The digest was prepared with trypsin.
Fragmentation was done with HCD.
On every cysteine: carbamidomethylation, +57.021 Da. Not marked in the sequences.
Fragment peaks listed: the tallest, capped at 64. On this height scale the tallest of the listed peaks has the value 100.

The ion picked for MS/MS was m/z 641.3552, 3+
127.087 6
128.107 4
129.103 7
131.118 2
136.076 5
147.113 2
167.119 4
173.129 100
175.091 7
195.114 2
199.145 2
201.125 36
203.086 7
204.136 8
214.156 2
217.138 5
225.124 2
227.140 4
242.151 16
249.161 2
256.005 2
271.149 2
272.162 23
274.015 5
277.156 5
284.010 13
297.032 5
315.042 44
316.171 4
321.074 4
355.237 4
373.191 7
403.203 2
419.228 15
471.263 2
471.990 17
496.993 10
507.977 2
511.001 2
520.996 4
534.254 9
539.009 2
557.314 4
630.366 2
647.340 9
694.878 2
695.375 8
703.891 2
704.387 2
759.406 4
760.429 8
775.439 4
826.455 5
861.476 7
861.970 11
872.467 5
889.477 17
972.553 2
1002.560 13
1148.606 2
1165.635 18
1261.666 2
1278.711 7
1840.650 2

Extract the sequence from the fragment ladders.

The precursor m/z of 641.3552 at charge 3+ translates to a neutral mass of 1921.044 Da.

y ions in order from the C-terminus, measured from water plus a proton (19.018):
y1 147.113: +128.095 = K
y2 204.136: +57.023 = G
y4 419.228: +215.092 = tentatively N + T, or Q + S, order unknown
y5 534.254: +115.026 = D
y6 647.340: +113.086 = L/I
y7 775.439: +128.099 = K
y8 889.477: +114.038 = N
y9 1002.560: +113.083 = L/I
y10 1165.635: +163.075 = Y
y11 1278.711: +113.076 = L/I
The gap from the last y ion to the whole peptide (MH+) is 643.34, which corresponds to residues not identified by this step

With a proton (1.007) as the starting point, the b ladder from the N-terminus reads:
b2 201.125: +200.118 = tentatively L/I + S, or T + V, order unknown
b3 272.162: +71.037 = A
b4 403.203: +131.041 = M

Joining the ladders at b 403.203 and y 1278.711: 241.14 = tentatively L/I + Q, order unknown

Putting the steps together: {200.118}AM{241.14}LYLNKLD{215.092}GK. This is not a full sequence. L stands for leucine or isoleucine, which have the same mass.

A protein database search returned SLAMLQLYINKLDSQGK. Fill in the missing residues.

- SL: calculated 200.116, observed 200.118
- LQ: calculated 241.143, observed 241.14
- SQ: calculated 215.091, observed 215.092
Peptide mass: 1921.034 Da (calculated).

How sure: 99%
Annotation: 129.10 is y1-H2O, 136.08 is imm Y, 147.11 is y1, 173.13 is a2, 175.09 is int. AM-CO, 201.13 is b2, 203.09 is int. AM, 204.14 is y2, 214.16 is int. LQ-CO, 242.15 is int. LQ, 249.16 is int. LY-CO, 272.16 is b3, 277.16 is int. LY, 316.17 is int. LAM, 355.24 is int. LQL, 373.19 is int. MLQ, 403.20 is b4, 419.23 is y4, 534.25 is y5, 647.34 is y6, 694.88 is y12-H2O^2, 695.38 is y12-NH3^2, 703.89 is y12^2, 704.39 is y12^2 iso1, 760.43 is y13^2, 775.44 is y7, 861.48 is y15^2, 861.97 is y15^2 iso1, 889.48 is y8, 1002.56 is y9, 1148.61 is y10-NH3, 1165.64 is y10, 1278.71 is y11